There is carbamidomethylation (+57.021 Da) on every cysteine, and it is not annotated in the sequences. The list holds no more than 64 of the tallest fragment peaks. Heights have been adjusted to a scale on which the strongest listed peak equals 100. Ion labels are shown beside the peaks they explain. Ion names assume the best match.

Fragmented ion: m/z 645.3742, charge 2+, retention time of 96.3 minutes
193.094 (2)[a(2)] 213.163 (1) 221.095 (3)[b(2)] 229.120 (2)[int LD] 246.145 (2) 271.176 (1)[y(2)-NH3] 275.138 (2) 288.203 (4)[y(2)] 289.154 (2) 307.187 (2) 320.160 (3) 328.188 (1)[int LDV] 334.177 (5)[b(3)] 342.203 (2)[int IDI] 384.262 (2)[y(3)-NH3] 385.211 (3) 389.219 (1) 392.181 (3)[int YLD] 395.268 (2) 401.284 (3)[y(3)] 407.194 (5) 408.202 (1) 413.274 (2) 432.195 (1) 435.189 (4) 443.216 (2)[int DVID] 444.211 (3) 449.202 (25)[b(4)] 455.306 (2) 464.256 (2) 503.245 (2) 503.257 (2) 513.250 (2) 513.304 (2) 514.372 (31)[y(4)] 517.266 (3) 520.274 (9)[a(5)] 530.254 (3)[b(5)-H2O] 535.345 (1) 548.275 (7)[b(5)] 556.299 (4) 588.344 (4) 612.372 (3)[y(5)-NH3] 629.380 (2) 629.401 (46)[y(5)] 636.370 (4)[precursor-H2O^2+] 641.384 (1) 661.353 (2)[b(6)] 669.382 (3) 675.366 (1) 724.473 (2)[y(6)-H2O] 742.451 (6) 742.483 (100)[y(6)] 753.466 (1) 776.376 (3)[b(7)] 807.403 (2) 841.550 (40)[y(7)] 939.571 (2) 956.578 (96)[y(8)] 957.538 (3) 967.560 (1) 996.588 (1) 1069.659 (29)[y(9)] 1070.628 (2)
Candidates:
* GYLDVIDILLR: 0.50
* GYLDVIDLLIR: 0.50
I/L variants: identical fragment masses.
Observed mass: 1288.734 Da

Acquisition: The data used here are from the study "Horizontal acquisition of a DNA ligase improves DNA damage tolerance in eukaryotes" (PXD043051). The specimen is from Adineta vaga. Conditions of this sample: material: whole animal soluble protein extract. Proteolysis was carried out with trypsin. Mass spectrometer used: timsTOF Pro.